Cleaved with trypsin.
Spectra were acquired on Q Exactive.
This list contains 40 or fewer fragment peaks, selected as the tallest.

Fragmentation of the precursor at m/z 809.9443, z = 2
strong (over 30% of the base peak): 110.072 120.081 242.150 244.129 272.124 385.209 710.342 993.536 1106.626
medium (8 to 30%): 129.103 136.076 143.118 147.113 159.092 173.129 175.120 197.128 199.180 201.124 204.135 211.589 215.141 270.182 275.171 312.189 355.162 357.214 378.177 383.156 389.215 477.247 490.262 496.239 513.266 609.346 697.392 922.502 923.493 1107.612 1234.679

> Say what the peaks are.
y1 +K = 147.113 | y2 +G = 204.135 | y3 +A = 275.171 | y4 +N = 389.215 | y5 +T = 490.262 | y7 +GY = 710.342 | y9 +LV = 922.502 | y10 +A = 993.536 | y11 +I = 1106.626 | y12 +Q = 1234.679 | b3 +N(deam)GV = 272.124 | b4 +L = 385.209 | b5 +Q = 513.266 | b7 +IA = 697.392 | y1-H2O = 129.103 | b5-NH3 = 496.239 | a3 = 244.129 | a4 = 357.214 | internal LQ = 242.150 | internal GVL = 270.182 | Y immonium = 136.076

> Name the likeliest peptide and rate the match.
N(deam)GVLQIALVGYTNAGK
Confidence in the match: 95%

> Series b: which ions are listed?
b3, b4, b5 and b7.

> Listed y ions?
y1, y2, y3, y4, y5, y7, y9, y10, y11 and y12.

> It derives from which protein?
GTPase HflX (hflX, P94478), residues 198 to 213.

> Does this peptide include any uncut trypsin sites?
Count: 0.